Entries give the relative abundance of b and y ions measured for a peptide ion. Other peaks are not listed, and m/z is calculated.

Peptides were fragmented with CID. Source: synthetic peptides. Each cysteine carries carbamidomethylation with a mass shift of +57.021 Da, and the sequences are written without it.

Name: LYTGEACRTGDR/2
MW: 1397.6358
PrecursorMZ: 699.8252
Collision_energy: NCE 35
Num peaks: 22
277.155 80 b2
347.167 70 y3
378.202 30 b3
418.196 220 y7^2+
435.224 10 b4
448.215 160 y4
482.717 30 y8^2+
511.228 90 y9^2+
526.745 30 b9^2+
561.751 150 y10^2+
564.266 40 b5
604.316 20 y5
612.769 10 b11^2+
635.304 60 b6
643.283 110 y11^2+
795.334 10 b7
835.384 30 y7
951.435 120 b8
1052.483 50 b9
1109.504 30 b10
1122.496 20 y10
1224.531 999 b11

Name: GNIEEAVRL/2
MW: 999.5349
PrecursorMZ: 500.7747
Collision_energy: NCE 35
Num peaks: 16
172.072 100 b2
285.156 120 b3
288.203 470 y2
387.271 170 y3
414.198 110 b4
415.243 170 y7^2+
435.227 999 b8^2+
458.309 190 y4
472.264 20 y8^2+
543.241 70 b5
587.351 320 y5
614.278 80 b6
713.346 220 b7
716.394 420 y6
829.478 100 y7
869.448 180 b8

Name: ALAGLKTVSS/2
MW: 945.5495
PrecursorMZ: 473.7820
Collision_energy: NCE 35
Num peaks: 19
185.128 360 b2
193.082 220 y2
256.166 160 b3
292.150 20 y3
313.187 90 b4
377.745 10 b8^2+
381.721 120 y8^2+
393.198 70 y4
421.261 190 b9^2+
426.271 340 b5
438.263 60 y9^2+
521.293 410 y5
554.366 50 b6
634.377 350 y6
655.414 50 b7
691.398 390 y7
754.482 539 b8
762.436 999 y8
841.514 290 b9

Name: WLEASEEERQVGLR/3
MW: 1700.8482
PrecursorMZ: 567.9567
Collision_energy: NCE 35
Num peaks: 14
300.171 80 b2
345.224 50 y3
364.730 20 y6^2+
429.213 70 b3
444.293 10 y4
493.773 50 y8^2+
500.250 180 b4
558.294 160 y9^2+
601.810 170 y10^2+
637.328 190 y11^2+
701.850 999 y12^2+
707.833 10 b12^2+
716.325 20 b6
758.392 140 y13^2+

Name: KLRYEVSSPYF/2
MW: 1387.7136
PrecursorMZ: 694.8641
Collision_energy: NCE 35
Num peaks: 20
329.150 80 y2
395.235 10 b6^2+
398.287 30 b3
426.202 380 y3
482.267 160 b8^2+
513.234 150 y4
530.793 280 b9^2+
561.351 30 b4
600.266 30 y5
612.325 999 b10^2+
690.393 20 b5
789.462 220 b6
828.377 10 y7
876.494 110 b7
963.526 360 b8
991.441 20 y8
1060.579 10 b9
1147.542 30 y9
1223.642 70 b10
1260.626 40 y10

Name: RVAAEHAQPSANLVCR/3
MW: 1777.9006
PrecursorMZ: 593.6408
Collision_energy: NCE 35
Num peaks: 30
332.680 380 b6^2+
335.150 30 y2
368.198 280 b7^2+
398.251 20 b4
432.228 999 b8^2+
434.218 70 y3
458.737 360 y8^2+
480.754 20 b9^2+
522.766 20 y9^2+
524.270 20 b10^2+
527.294 200 b5
547.302 40 y4
558.285 30 y10^2+
559.789 10 b11^2+
616.810 40 b12^2+
626.814 30 y11^2+
661.345 80 y5
664.353 160 b6
673.352 60 b13^2+
722.886 40 b14^2+
732.382 70 y6
735.390 200 b7
762.373 10 y14^2+
802.902 20 b15^2+
811.907 20 y15^2+
819.414 70 y7
863.448 210 b8
916.467 949 y8
1044.526 50 y9
1115.563 20 y10

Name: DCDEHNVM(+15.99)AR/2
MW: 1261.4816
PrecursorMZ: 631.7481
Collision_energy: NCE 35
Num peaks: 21
246.156 60 y2
276.065 50 b2
329.100 100 b5^2+
372.185 70 y6^2+
386.122 30 b6^2+
391.092 110 b3
393.191 150 y3
436.706 100 y7^2+
492.260 110 y4
494.219 250 y8^2+
520.134 130 b4
574.235 999 y9^2+
606.303 390 y5
657.193 200 b5
743.362 330 y6
771.236 90 b6
870.305 180 b7
872.404 200 y7
987.431 150 y8
1017.340 40 b8
1088.377 20 b9